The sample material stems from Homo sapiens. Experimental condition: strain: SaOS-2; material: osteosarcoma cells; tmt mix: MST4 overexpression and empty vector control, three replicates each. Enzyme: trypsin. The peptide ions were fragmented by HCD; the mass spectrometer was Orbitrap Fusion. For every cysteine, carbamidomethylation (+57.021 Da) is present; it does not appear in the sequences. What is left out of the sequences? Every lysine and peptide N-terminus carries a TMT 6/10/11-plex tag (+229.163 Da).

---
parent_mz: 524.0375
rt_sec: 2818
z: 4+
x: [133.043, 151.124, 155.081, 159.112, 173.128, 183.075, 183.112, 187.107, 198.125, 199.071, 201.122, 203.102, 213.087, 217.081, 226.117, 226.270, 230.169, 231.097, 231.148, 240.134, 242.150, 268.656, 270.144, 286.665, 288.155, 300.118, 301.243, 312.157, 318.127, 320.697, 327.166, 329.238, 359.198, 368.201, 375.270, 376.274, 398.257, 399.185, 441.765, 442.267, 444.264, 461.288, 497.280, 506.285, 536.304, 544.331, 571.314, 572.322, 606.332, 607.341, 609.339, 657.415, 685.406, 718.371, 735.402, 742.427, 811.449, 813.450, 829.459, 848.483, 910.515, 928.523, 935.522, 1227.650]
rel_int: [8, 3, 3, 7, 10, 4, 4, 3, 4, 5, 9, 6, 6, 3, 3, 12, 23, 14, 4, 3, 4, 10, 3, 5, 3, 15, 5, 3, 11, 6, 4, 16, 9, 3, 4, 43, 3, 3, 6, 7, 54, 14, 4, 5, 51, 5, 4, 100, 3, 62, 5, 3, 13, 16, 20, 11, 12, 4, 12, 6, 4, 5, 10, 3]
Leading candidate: VN[Deamidated]QIGSVTESLQACK (0.70); alternatively VN[Deamidated]QIGSVTESIQACK (0.30)
Leucine and isoleucine cannot be told apart here.
Neutral mass: 2092.121 Da
Peak annotations, taking the likeliest candidate: 376.274 y1+, 536.304 y2+, 268.656 y2++, 607.341 y3+, 735.402 y4+, 368.201 y4++, 848.483 y5+, 935.522 y6+, 329.238 b1+, 444.264 b2+, 572.322 b3+, 685.406 b4+, 742.427 b5+, 829.459 b6+, 928.523 b7+, 718.371 y4-NH3+, 811.449 b6-H2O+, 910.515 b7-H2O+, 301.243 a1+, 544.331 a3+, 657.415 a4+, 159.112 int(SV-CO), 173.128 int(VT-CO), 183.112 int(VT-H2O), 187.107 int(SV), 199.071 int(ES-H2O), 201.122 int(VT), 203.102 int(TE-CO), 213.087 int(TE-H2O), 217.081 int(ES), 231.097 int(TE), 242.150 int(QI), 270.144 int(SVT-H2O), 288.155 int(SVT), 300.118 int(TES-H2O), 318.127 int(TES), 133.043 immonium C(cam), 230.169 tag ion